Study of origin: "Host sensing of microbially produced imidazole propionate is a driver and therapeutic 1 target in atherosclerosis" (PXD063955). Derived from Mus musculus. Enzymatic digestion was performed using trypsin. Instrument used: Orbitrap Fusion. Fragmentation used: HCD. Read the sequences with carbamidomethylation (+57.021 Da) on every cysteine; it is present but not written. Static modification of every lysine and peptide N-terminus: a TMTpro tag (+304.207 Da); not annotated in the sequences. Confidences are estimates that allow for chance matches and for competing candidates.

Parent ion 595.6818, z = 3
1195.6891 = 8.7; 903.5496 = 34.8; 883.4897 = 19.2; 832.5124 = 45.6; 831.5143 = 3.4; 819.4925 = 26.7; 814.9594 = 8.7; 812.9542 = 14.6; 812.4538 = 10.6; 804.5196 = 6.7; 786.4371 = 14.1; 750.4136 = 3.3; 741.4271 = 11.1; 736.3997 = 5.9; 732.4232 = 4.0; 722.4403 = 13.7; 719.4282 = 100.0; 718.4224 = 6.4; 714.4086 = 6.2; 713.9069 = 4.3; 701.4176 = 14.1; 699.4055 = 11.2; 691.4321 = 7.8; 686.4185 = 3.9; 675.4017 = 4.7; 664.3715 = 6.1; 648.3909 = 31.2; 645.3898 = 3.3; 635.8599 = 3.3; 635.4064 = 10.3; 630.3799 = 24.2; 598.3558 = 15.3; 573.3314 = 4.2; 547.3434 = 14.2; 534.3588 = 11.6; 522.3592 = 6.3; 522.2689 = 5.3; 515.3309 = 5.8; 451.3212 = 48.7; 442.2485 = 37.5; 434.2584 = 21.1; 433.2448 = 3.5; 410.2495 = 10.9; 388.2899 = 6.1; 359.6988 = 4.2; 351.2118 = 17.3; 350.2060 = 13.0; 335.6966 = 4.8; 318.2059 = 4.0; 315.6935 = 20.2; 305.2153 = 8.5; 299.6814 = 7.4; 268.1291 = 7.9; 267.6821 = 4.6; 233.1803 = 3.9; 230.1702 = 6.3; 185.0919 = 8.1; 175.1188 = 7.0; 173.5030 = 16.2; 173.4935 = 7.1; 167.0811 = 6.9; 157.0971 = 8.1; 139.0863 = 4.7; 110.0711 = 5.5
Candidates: {"ERPPFIPEGVIAR": "fairly high, 90%"}
Modifications: only the fixed ones | Molecular formula: C76[13C]7H134N20[15N]2O21 | Calculated monoisotopic mass: 1784.0269 Da | Mass error: -1.9 ppm | Share of listed intensity explained: 11% | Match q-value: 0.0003 | Source protein: GTP-binding protein 4 (Gtpbp4, Q99ME9) | Location: 372-384 | Observed mass: 1784.024 Da
Peak annotations:
mz,ion
175.1188,y1
305.2153,whole tag
335.6966,b3-NH3++
434.2584,b1
515.3309,y5
573.3314,b2-NH3
635.8599,b8++
664.3715,b9++
713.9069,b10++
714.4086,b10++ iso1
741.4271,y7
1195.6891,y11
Likely interfering peptide: EITALAPSTM[Oxidation]K, charge 3, m/z 596.02; its peaks: y1 451.3212, b2 547.3434, y2 598.3558, b3 648.3909, y3 699.4055, b4 719.4282, y4 786.4371, b5 832.5124, y5 883.4897, b6 903.5496